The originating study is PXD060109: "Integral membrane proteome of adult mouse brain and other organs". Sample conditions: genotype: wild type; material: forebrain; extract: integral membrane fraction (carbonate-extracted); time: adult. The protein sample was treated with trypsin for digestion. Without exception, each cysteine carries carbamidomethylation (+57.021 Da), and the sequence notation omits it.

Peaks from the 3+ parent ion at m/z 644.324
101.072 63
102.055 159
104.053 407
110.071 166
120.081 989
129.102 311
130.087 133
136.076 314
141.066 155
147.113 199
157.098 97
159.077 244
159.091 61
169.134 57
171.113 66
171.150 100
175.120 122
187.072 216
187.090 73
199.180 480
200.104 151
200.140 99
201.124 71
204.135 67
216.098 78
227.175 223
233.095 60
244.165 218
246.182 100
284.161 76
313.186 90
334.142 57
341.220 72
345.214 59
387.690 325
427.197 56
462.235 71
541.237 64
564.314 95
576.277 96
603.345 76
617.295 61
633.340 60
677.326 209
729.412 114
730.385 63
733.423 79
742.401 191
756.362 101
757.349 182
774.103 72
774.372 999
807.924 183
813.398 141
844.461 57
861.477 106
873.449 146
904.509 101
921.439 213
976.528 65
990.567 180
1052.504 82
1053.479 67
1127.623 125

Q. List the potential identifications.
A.
1. LIYSTSLTMFPTNNNSK	high, 99%

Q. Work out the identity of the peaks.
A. y7 774.372, imm. F 120.081, a2 199.180, imm. M 104.053, y7(2+) 387.690, imm. Y 136.076, y1-H2O 129.102, b2 227.175, y8 921.439, y6 677.326, y1 147.113, y7-NH3 757.349, y1-NH3 130.087, b8-H2O 861.477, y7-H2O 756.362, y5 576.277, internal TN 216.098, internal SL 201.124, y4 462.235, internal PTNNN 541.237, internal TM 233.095, internal PTNN 427.197

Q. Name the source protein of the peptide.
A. NADH-ubiquinone oxidoreductase chain 2 (mt-Nd2, P03893), residues 296 to 312 (other genes whose proteins hold it: 1).